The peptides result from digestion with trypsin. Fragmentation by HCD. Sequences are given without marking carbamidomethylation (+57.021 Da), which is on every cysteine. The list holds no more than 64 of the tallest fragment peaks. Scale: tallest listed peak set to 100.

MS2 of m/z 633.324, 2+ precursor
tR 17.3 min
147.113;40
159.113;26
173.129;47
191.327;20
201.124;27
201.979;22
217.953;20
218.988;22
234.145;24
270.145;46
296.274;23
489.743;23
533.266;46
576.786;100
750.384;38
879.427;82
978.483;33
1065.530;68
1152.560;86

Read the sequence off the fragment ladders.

The precursor has m/z 633.324 and charge 2+, which gives a neutral mass of 1264.633 Da.

y fragments, read from the C-terminus, starting with one water and one proton (19.018):
y1 147.113: +128.095 = K
y2 234.145: +87.032 = S
y? 750.384: +516.239 = an unread stretch
y? 879.427: +129.043 = E
y? 978.483: +99.056 = V
y? 1065.530: +87.047 = S
y? 1152.560: +87.030 = S
Subtracting the last y ion from MH+: 113.08 = L/I

Together the steps give LSSVE[gap 516.239]SK, with each open stretch written as its mass. Each L may be isoleucine.

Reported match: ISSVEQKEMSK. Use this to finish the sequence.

Gap 516.239 -> QKEM (516.237)
Total: 1264.633 Da calculated, 1264.633 Da from the precursor.

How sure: 99%
Fragment matches: 147.113 is y1 | 173.129 is a2 | 201.124 is b2 | 234.145 is y2 | 270.145 is b3-H2O | 533.266 is y9++ | 576.786 is y10++ | 750.384 is y6 | 879.427 is y7 | 978.483 is y8 | 1065.530 is y9 | 1152.560 is y10